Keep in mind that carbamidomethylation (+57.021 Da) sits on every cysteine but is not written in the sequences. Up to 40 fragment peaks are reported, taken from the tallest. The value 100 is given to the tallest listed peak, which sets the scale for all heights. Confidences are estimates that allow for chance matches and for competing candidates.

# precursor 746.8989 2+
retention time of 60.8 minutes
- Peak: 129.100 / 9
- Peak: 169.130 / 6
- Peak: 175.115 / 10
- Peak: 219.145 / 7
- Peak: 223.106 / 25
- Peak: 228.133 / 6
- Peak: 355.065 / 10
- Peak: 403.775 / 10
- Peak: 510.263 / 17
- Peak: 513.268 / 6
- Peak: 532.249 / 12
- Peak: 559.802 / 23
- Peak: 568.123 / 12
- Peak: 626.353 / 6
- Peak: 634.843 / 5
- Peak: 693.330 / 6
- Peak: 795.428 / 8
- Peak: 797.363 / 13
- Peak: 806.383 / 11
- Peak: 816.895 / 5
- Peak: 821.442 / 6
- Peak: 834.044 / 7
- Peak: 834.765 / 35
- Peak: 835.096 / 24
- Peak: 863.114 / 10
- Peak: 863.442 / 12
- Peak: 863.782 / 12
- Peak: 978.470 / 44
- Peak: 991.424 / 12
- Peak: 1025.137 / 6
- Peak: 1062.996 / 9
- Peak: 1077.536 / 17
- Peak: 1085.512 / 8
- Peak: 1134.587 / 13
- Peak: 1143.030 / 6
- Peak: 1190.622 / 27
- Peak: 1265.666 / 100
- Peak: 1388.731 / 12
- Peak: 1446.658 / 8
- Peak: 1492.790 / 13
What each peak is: {"510.26": "y8++", "559.80": "y9++", "1265.67": "y10", "228.13": "b2", "1492.79": "precursor"}
Top hit: NIFVFVDETRPR, probability 0.90
Molecular formula: C68H105N19O19 | Monoisotopic mass: 1491.7834 Da | Precursor error: -0.1 ppm | Bonds covered: 3 of 11 | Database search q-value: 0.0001

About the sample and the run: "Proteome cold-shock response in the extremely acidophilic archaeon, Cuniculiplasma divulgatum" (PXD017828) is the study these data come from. Species sampled: Cuniculiplasma divulgatum. Sample details: strain: S5 (JCM 30642T); material: cells; medium: modified DSMZ medium 88. The protease used was trypsin.